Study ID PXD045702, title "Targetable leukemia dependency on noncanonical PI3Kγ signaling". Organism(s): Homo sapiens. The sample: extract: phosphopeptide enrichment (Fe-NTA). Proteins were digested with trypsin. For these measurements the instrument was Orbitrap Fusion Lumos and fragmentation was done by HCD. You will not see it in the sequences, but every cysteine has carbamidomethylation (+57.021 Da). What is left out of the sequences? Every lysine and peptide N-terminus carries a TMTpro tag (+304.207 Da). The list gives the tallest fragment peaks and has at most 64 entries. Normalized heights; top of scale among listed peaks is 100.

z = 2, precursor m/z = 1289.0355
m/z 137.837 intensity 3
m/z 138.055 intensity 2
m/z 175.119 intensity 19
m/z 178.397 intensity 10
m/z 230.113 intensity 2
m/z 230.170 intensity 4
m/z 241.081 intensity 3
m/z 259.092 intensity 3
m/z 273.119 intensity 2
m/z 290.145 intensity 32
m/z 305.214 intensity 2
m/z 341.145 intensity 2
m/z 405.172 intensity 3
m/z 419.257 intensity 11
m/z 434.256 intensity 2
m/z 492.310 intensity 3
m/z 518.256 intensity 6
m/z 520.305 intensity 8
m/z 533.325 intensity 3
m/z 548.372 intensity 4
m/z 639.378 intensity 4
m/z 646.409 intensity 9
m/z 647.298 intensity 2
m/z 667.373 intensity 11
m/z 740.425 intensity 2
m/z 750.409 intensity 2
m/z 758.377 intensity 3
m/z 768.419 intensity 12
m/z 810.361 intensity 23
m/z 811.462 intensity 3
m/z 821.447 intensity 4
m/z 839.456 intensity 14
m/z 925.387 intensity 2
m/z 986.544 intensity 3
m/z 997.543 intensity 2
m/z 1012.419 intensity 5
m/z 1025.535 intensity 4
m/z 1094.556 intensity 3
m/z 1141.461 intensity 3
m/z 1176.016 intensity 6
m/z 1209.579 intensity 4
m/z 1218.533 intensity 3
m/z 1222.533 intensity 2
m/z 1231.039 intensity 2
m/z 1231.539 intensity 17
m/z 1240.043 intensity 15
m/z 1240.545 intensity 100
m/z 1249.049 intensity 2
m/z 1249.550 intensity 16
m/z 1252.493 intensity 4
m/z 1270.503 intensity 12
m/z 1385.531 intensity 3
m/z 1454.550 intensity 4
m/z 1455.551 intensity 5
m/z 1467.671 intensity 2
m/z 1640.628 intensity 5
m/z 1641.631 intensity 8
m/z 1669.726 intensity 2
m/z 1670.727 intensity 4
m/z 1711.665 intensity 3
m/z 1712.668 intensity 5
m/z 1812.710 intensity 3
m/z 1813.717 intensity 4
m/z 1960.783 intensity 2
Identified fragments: {"175.119": "y(1)", "241.081": "int EE-18", "259.092": "int EE", "273.119": "y(2)-17", "290.145": "y(2)", "305.214": "cleaved tag", "405.172": "y(3)", "419.257": "b(1)", "492.310": "a(2)", "518.256": "y(4)", "520.305": "b(2)", "639.378": "a(3)", "647.298": "y(5)", "667.373": "b(3)", "740.425": "a(4)", "750.409": "b(4)-18", "768.419": "b(4)", "810.361": "y(6)", "811.462": "a(5)", "821.447": "b(5)-18", "839.456": "b(5)", "925.387": "y(7)", "997.543": "a(6)", "1012.419": "y(8)", "1025.535": "b(6)", "1094.556": "b(7)-98", "1141.461": "y(9)", "1209.579": "b(8)-98", "1240.043": "parent-98^2", "1252.493": "y(10)-18", "1270.503": "y(10)", "1385.531": "y(11)", "1454.550": "y(12)-98", "1455.551": "y(12)-98 isotope", "1467.671": "b(10)-98", "1640.628": "y(13)-98", "1641.631": "y(13)-98 isotope", "1669.726": "b(12)-98", "1670.727": "b(12)-98 isotope", "1711.665": "y(14)-98", "1712.668": "y(14)-98 isotope", "1812.710": "y(15)-98", "1813.717": "y(15)-98 isotope"}
Rank 1: NTFTAWS[Phospho]DEESDYEIDDR
Probability correct: 0.99
Elemental formula: C101[13C]7H155N24[15N]2O45P; Theoretical neutral mass: 2576.0553 Da; Intensity explained: 58%; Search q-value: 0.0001; Source protein: La-related protein 1 (LARP1, Q6PKG0); Residues: 621-638; Precursor neutral mass: 2576.056 Da; Residues whose order the peaks leave open: none